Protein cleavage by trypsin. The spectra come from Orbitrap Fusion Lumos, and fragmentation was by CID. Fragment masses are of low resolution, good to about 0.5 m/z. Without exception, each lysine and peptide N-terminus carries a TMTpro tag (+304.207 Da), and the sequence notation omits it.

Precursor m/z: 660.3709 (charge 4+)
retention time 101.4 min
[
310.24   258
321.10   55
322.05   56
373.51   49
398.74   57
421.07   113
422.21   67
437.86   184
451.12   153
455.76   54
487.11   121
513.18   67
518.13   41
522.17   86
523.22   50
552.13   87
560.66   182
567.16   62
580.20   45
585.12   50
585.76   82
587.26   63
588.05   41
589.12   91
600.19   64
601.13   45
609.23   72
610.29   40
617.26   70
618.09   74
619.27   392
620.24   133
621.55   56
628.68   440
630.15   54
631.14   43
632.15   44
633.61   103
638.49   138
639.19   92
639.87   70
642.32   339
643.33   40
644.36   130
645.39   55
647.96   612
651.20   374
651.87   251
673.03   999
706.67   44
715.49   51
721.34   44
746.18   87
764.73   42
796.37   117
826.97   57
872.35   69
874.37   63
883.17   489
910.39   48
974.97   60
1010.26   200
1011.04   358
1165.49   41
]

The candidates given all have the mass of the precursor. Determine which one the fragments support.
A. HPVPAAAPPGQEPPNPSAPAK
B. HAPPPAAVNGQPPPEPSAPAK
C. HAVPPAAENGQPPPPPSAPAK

(B)
Compare the matched b and y ions: 12 for A, 17 for B and 12 for C.

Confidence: 0.99
Ions assigned:
* 310.24 = y(3)^2+
* 437.86 = y(6)^2+
* 451.12 = y(1)
* 513.18 = b(2)
* 522.17 = y(2)
* 619.27 = y(3)
* 620.24 = y(3) isotope
* 647.96 = y(10)^2+
* 673.03 = b(11)^2+
* 721.34 = b(12)^2+
* 883.17 = b(15)^2+
* 974.97 = b(17)^2+